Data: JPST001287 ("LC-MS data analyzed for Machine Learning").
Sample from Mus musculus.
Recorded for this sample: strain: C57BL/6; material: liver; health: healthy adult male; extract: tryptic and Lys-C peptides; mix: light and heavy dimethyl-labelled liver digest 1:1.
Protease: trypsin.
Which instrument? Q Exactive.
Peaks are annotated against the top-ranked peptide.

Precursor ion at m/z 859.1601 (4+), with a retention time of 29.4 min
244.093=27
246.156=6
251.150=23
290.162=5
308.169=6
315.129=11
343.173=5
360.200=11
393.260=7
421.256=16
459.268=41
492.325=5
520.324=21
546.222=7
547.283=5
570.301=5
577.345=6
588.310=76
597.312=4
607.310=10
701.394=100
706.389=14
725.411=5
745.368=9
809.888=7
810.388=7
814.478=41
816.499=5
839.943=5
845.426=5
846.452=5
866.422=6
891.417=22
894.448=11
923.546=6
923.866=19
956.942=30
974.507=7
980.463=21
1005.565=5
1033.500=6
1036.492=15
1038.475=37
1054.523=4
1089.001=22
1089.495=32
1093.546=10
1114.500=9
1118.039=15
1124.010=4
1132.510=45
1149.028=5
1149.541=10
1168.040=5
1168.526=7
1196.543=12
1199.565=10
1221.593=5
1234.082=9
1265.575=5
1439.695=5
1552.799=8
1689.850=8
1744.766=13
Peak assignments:
246.156 → y2
360.200 → y3
459.268 → y4
588.310 → y5
701.394 → y6
814.478 → y7
1036.492 → y8
1199.565 → y9
1744.766 → y14
251.150 → b2
308.169 → b3
421.256 → b4
520.324 → b5
577.345 → b6
706.389 → b7
866.422 → b8
980.463 → b9
1093.546 → b10
1552.799 → b14
1689.850 → b15
845.426 → b15^2
1118.039 → b20^2
343.173 → y3-NH3
570.301 → y5-H2O
290.162 → b3-H2O
393.260 → a4
492.325 → a5
546.222 → int. PTSME
Proposed sequence: HLGIVGEC(+57.02)NIQFALHPTSMEYC(+119.00)IIEVNAR [very likely, 90%]
PTMs: carbamidomethylation on C8 and cysteinylation on C22 | Formula: C148H233N41O45S4 | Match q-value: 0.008 | Protein match: Carbamoyl-phosphate synthase [ammonia], mitochondrial (Cps1, Q8C196) | Order not fixed by the main ion series: H1-L2, Q11-L14, P16-E20, A28-R29